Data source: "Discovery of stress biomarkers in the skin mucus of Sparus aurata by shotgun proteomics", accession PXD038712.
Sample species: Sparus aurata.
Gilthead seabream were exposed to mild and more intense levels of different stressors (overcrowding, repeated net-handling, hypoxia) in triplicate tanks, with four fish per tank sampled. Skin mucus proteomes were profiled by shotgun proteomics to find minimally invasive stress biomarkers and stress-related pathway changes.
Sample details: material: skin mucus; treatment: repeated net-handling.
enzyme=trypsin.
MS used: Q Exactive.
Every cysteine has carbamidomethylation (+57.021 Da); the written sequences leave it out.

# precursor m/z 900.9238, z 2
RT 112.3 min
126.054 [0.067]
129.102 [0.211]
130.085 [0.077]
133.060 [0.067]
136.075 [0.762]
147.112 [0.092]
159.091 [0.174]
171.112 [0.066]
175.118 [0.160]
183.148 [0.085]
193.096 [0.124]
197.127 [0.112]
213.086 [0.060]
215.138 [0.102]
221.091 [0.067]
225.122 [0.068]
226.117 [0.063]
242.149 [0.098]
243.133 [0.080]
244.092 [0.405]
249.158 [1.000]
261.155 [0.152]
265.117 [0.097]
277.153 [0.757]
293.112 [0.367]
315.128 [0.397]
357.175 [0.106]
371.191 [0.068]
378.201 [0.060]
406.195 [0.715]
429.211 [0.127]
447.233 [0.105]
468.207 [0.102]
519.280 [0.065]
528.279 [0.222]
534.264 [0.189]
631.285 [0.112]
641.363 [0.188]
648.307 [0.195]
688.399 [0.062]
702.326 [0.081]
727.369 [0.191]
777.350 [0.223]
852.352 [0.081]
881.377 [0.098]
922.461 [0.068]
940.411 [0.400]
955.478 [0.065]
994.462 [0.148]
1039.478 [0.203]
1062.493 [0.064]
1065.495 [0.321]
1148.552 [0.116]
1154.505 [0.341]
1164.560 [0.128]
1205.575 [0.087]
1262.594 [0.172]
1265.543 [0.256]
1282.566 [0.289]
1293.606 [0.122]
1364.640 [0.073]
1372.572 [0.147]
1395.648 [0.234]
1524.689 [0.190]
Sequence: IYEIQDVYENSWNK - confident
Mods: none; Formula: C82H117N19O27; Calculated monoisotopic mass: 1799.8366 Da; Error: -2.0 ppm; Backbone bonds with an ion: 12 of 13
Identified fragments: 147.112 y(1) | 261.155 y(2) | 447.233 y(3) | 534.264 y(4) | 648.307 y(5) | 777.350 y(6) | 940.411 y(7) | 1039.478 y(8) | 1154.505 y(9) | 1282.566 y(10) | 1395.648 y(11) | 1524.689 y(12) | 277.153 b(2) | 406.195 b(3) | 519.280 b(4) | 129.102 y(1)-H2O | 130.085 y(1)-NH3 | 631.285 y(5)-NH3 | 1265.543 y(10)-NH3 | 249.158 a(2) | 378.201 a(3) | 215.138 int EI-CO | 225.122 int EI-H2O | 242.149 int IQ | 243.133 int EI | 244.092 int QD | 265.117 int YE-CO | 293.112 int YE | 357.175 int IQD | 371.191 int EIQ | 136.075 Imm-Y | 159.091 Imm-W